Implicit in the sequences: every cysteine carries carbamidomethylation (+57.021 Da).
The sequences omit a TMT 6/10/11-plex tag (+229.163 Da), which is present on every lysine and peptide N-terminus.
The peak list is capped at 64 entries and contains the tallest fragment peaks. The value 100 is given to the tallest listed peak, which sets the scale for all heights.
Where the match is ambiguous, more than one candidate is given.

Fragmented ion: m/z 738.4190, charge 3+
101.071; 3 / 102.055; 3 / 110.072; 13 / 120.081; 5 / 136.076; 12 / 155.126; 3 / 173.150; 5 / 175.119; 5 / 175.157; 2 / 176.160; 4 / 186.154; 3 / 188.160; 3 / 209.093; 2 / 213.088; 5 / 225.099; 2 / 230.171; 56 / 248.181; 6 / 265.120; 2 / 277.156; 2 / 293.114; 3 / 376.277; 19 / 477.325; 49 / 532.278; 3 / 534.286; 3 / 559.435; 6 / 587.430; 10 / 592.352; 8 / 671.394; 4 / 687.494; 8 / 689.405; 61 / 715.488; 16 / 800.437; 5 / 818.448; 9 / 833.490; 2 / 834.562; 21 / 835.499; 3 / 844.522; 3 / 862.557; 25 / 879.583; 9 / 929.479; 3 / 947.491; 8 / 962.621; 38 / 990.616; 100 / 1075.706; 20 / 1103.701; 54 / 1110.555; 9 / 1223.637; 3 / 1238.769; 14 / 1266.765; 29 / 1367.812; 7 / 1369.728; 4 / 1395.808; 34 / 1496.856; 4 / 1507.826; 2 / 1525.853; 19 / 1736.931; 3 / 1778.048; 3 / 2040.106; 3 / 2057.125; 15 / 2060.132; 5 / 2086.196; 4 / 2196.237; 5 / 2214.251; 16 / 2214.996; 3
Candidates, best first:
  KQFQLYEEPDTK [very high, 99%]
Modifications: only the fixed ones
Molecular formula: C93[13C]12H164N19[15N]3O29
Error: +0.2 ppm
Backbone bonds with an ion: 11 of 11
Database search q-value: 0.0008
Protein match: A-kinase anchor protein 8 (AKAP8, O43823)
Precursor neutral mass: 2212.235 Da
Order taken from the database: none
Assignments: 101.071 -> Imm-Q, 102.055 -> Imm-E, 120.081 -> Imm-F, 136.076 -> Imm-Y, 213.088 -> internal-PD, 230.171 -> intact tag, 265.120 -> internal-YE-CO, 277.156 -> internal-LY, 293.114 -> internal-YE, 376.277 -> y(1), 477.325 -> y(2), 559.435 -> a(1), 587.430 -> b(1), 592.352 -> y(3), 671.394 -> y(4)-H2O, 687.494 -> a(2), 689.405 -> y(4), 715.488 -> b(2), 800.437 -> y(5)-H2O, 818.448 -> y(5), 834.562 -> a(3), 862.557 -> b(3), 929.479 -> y(6)-H2O, 947.491 -> y(6), 962.621 -> a(4), 990.616 -> b(4), 1075.706 -> a(5), 1103.701 -> b(5), 1110.555 -> y(7), 1223.637 -> y(8), 1238.769 -> a(6), 1266.765 -> b(6), 1367.812 -> a(7), 1395.808 -> b(7), 1507.826 -> b(8)-NH3, 1736.931 -> b(10)

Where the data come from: The sample comes from Homo sapiens. Conditions of this sample: strain: iPSC line with NKX2-1 GFP and SFTPC tdTomato reporters; material: iPSC-derived alveolar epithelial type 2 cells; genotype: doxycycline-inducible KRAS G12D in AAVS1; extract: whole proteome; tmt mix: doxycycline vs vehicle. Digestion of the proteins employed trypsin. Measured on Q Exactive HF-X. Peaks come from MaxQuant's processed lists, in which most multiply charged fragments are given as 1+.